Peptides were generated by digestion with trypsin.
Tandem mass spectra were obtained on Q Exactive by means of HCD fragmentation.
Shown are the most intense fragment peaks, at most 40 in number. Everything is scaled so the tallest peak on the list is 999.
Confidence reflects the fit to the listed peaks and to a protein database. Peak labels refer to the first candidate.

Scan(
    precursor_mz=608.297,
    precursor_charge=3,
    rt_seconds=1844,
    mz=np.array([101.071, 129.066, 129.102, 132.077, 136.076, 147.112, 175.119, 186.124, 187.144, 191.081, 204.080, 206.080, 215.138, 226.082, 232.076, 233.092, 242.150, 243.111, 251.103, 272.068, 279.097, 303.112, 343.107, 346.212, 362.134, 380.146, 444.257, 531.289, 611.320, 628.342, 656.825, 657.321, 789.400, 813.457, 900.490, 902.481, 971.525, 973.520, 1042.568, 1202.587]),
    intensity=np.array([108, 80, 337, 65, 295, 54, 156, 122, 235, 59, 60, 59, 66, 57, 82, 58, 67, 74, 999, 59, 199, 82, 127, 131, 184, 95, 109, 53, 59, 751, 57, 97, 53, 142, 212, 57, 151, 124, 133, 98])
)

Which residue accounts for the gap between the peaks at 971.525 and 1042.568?
For a gap of 71.043, the match is alanine (A), with residue mass 71.037.

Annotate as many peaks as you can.
251.103: a(2)+, 628.342: y(6)+, 136.076: imm Y, 187.144: TL-CO internal, 900.490: y(9)+, 279.097: b(2)+, 362.134: b(3)-H2O+, 175.119: y(1)+, 971.525: y(10)+, 813.457: y(8)+, 1042.568: y(11)+, 186.124: GK internal, 444.257: y(4)+, 101.071: imm Q, 1202.587: y(12)+, 657.321: y(13)-NH3++, 380.146: b(3)+, 232.076: C[+57.0215]A internal, 303.112: C[+57.0215]AA internal, 242.150: LQ internal, 215.138: TL internal, 204.080: C[+57.0215]A-CO internal, 611.320: y(6)-NH3+, 656.825: y(13)-H2O++, 531.289: y(5)+

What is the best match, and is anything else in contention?
DYTLQC[+57.0215]AASGKPSPTAR (confident, 99%)

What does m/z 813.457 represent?
The peak at m/z 813.457 is y(8)+: the last 8 residues (GKPSPTAR), charge 1+.